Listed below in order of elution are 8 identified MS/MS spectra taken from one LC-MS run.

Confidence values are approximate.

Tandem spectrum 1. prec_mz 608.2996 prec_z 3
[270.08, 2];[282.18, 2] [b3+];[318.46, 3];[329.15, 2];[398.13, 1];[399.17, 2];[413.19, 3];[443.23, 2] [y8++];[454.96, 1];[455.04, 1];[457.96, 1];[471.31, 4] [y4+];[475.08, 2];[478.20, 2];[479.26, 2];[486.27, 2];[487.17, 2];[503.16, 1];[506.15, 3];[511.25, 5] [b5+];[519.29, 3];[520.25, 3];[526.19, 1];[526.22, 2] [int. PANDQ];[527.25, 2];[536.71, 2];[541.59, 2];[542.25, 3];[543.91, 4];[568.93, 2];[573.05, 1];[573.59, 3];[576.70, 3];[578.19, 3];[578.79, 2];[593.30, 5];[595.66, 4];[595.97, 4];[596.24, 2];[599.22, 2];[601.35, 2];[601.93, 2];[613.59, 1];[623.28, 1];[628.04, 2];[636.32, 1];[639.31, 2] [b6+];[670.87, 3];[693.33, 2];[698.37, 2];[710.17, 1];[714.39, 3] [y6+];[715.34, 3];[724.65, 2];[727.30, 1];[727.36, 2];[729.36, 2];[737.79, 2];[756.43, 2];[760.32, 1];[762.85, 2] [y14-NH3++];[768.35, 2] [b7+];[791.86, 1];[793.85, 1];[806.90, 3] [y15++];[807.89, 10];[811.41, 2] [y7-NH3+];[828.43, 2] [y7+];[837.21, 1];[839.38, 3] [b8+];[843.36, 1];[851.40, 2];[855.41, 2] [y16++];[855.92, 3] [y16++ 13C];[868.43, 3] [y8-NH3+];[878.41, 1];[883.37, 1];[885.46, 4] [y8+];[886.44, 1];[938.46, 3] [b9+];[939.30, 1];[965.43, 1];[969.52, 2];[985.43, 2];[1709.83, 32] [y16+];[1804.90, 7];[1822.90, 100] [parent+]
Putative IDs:
* LPANDQEAVGNNEPAKR	very likely, 90%
Calculated mass: 1821.8969 Da
Precursor error: -10.9 ppm
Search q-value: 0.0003
Observed mass: 1821.877 Da

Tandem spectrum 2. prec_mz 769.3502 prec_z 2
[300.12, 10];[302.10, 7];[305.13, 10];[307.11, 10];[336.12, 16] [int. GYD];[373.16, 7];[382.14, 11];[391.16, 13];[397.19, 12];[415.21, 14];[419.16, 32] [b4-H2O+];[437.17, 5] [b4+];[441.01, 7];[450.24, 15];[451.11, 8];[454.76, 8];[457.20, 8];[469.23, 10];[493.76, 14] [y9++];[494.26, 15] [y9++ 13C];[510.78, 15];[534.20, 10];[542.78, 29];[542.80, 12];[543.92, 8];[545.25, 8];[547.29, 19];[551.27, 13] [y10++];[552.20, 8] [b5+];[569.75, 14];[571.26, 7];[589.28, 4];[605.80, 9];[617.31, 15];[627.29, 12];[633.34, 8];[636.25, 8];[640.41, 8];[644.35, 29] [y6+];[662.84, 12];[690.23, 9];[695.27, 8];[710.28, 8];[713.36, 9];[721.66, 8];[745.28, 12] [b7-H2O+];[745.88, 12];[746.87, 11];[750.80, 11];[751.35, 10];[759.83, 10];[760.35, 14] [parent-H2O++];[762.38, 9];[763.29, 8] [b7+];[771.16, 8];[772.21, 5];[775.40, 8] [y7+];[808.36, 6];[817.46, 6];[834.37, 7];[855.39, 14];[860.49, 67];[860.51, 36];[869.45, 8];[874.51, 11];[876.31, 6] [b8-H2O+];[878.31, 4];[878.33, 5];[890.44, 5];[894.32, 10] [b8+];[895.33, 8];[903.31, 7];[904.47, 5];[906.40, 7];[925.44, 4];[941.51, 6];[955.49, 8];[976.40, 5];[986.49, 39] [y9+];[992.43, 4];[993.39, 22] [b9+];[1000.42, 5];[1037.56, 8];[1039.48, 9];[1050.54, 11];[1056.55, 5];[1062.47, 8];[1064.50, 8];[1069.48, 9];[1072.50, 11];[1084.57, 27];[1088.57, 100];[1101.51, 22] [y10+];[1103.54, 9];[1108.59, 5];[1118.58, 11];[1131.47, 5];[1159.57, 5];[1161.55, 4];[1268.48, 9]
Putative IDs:
* ESGYDPNMVPDSVK	very likely, 90%
Calculated mass: 1536.6766 Da
Precursor error: +6.0 ppm
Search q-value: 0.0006
Observed mass: 1536.686 Da

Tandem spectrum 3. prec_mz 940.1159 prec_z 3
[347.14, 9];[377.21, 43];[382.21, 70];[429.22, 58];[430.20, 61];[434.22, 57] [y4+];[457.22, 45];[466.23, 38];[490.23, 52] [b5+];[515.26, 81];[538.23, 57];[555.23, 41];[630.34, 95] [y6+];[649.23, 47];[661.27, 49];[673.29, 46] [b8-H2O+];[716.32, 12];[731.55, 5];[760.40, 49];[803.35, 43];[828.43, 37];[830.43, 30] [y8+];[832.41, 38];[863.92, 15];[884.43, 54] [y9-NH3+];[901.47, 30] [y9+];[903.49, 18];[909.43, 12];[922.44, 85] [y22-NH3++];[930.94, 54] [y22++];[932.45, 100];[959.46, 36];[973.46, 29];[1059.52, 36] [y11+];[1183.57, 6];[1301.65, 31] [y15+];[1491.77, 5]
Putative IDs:
* MSALSSGGPAVAM(ox)VAGGGGGGAASAAEPVAESK	very likely, 90%
Calculated mass: 2817.3273 Da
Precursor error: -0.5 ppm
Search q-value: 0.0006
Observed mass: 2817.326 Da

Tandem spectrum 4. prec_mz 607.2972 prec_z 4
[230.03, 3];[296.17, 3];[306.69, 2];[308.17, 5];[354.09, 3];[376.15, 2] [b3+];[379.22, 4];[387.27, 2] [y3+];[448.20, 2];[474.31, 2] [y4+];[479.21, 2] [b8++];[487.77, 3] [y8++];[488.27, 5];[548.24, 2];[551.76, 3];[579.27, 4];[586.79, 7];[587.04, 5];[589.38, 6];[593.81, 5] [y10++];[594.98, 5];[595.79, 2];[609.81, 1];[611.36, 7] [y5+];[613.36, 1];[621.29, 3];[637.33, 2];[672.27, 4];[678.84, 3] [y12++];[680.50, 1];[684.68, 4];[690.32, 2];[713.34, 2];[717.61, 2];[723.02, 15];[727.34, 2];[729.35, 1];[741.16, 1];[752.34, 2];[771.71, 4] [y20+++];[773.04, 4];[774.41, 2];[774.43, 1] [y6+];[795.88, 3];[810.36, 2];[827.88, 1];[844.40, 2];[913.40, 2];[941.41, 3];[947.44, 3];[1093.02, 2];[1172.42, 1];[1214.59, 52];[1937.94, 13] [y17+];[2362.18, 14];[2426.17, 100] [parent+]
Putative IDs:
* LM(ox)DIDSEHLGIPDAEYHSIVR	very likely, 90%
Calculated mass: 2425.1584 Da
Precursor error: +0.5 ppm
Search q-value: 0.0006
Observed mass: 2425.160 Da

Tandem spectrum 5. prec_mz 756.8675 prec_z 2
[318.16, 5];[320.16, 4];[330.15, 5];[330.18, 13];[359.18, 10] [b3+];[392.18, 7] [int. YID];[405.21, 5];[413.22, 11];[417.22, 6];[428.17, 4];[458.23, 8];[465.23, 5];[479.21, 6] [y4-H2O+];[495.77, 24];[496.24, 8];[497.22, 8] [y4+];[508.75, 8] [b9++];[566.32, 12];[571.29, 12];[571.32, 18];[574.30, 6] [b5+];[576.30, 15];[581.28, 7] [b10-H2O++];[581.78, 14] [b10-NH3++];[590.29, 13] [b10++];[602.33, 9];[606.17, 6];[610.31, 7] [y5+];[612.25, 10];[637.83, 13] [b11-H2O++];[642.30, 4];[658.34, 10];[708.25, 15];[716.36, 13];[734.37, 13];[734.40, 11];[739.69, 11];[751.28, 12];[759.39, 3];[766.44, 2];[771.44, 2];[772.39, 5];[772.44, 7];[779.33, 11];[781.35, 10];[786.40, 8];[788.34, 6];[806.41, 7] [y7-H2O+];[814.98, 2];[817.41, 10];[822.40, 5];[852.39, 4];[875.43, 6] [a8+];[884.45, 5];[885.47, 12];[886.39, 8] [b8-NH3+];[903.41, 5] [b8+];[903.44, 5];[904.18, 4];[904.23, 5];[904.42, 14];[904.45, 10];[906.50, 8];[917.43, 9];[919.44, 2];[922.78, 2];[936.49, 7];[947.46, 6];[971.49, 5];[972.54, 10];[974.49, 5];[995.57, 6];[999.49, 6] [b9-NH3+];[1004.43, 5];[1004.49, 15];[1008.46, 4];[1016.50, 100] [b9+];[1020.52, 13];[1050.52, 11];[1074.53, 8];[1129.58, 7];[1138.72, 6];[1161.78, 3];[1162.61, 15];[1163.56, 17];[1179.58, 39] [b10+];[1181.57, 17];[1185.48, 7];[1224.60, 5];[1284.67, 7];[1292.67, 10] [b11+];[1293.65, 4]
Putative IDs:
* MNLSKDDVLYIDS	near certain, 98%
Calculated mass: 1511.7178 Da
Precursor error: +1.8 ppm
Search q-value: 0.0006
Observed mass: 1511.720 Da

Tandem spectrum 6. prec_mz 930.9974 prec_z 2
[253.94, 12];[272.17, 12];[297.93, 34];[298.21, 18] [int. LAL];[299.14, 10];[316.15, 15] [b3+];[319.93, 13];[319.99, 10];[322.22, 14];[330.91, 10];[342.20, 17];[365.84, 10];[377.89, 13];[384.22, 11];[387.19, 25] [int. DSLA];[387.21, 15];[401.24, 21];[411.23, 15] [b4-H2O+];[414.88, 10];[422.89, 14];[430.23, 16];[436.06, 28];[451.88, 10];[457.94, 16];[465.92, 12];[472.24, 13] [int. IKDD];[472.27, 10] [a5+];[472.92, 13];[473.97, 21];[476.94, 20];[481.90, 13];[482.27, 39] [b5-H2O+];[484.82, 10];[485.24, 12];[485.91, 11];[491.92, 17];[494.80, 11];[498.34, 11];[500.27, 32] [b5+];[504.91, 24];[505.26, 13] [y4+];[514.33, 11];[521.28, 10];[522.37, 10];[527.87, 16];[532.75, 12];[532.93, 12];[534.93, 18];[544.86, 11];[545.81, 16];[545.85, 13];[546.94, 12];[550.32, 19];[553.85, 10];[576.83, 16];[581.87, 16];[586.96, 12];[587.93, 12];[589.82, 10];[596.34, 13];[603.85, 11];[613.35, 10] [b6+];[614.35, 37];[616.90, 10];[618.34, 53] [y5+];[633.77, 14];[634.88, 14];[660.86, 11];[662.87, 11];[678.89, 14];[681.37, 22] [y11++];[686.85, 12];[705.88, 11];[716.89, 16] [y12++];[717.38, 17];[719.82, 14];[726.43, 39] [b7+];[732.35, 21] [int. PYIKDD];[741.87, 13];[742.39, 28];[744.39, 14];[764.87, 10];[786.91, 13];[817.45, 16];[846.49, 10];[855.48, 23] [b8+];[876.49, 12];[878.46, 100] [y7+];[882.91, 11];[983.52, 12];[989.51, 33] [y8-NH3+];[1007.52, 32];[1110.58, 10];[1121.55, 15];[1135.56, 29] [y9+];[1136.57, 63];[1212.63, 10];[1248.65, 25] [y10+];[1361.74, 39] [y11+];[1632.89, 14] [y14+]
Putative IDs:
* LDSLALLEQPYIKDDK	near certain, 99%
Calculated mass: 1859.9880 Da
Precursor error: -4.2 ppm
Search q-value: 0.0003
Observed mass: 1859.980 Da

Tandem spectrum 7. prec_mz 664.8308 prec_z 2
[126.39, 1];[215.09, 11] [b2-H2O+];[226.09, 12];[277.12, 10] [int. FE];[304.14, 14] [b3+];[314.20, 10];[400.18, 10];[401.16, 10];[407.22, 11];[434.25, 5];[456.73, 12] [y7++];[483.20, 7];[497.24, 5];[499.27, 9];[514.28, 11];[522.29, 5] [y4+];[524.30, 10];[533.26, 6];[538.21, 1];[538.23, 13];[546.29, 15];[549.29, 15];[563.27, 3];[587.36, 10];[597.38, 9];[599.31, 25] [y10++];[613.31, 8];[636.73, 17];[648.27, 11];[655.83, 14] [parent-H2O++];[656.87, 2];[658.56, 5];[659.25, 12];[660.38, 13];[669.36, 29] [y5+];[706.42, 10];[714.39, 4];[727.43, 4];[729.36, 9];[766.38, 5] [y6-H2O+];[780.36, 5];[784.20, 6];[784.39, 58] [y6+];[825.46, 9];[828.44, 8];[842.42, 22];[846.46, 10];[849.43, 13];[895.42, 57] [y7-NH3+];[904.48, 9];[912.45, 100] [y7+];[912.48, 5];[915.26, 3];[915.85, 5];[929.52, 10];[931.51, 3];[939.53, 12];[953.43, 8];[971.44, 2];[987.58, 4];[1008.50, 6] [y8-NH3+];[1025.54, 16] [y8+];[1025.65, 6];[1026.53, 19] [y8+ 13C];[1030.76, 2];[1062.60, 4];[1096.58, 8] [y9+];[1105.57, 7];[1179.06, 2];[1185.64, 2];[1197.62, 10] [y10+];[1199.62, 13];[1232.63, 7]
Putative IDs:
* MTALQDFFEVK	near certain, 99%
Calculated mass: 1327.6482 Da
Precursor error: -0.9 ppm
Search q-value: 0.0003
Observed mass: 1327.647 Da

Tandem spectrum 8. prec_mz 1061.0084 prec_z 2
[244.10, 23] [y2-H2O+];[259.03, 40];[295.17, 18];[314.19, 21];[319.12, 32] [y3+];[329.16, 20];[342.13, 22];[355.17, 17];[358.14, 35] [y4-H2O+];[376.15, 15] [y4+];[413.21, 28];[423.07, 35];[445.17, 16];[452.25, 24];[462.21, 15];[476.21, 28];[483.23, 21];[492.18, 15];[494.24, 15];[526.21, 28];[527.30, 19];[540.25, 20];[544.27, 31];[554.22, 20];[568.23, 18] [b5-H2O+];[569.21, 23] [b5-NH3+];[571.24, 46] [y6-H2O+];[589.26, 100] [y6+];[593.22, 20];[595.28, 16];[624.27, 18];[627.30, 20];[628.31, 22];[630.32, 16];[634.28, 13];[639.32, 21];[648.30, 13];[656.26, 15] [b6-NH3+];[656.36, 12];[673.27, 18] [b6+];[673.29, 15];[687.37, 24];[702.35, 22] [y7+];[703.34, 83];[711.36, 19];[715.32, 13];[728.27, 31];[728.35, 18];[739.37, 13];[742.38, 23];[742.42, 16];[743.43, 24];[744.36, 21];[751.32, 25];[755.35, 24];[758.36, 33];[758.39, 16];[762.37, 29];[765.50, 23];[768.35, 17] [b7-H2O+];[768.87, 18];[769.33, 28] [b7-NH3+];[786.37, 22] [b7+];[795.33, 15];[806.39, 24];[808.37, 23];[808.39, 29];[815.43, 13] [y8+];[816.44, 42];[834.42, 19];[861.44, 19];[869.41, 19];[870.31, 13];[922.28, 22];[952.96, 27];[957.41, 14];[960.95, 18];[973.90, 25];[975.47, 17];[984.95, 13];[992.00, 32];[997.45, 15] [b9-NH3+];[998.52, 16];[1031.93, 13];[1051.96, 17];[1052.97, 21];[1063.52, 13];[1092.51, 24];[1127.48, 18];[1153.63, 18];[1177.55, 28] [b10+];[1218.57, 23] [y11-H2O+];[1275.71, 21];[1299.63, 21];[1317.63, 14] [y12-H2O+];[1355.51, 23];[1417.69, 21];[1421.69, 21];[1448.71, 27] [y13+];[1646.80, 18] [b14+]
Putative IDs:
* EDNNLSLVEYELINVGGDQ	near certain, 99%
Calculated mass: 2119.9910 Da
Precursor error: +5.3 ppm
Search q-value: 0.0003
Observed mass: 2120.002 Da

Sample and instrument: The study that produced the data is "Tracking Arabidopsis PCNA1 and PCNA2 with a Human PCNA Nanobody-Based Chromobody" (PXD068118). Sample origin: Arabidopsis thaliana. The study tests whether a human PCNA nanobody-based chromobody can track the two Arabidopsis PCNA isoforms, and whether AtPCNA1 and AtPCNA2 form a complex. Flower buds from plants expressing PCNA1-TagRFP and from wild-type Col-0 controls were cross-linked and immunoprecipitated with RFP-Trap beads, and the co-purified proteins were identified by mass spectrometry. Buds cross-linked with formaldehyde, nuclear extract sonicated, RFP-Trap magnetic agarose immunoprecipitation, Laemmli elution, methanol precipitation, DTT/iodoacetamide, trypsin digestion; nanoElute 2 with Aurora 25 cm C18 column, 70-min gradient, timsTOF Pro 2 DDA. Experimental condition: material: flower buds; genotype: pPCNA1-PCNA1-TagRFP expressing; treatment: pull-down with RFP-Trap; extract: formaldehyde cross-linked RFP-Trap immunoprecipitate. Digestion was done with trypsin. Spectra were acquired on timsTOF Pro 2.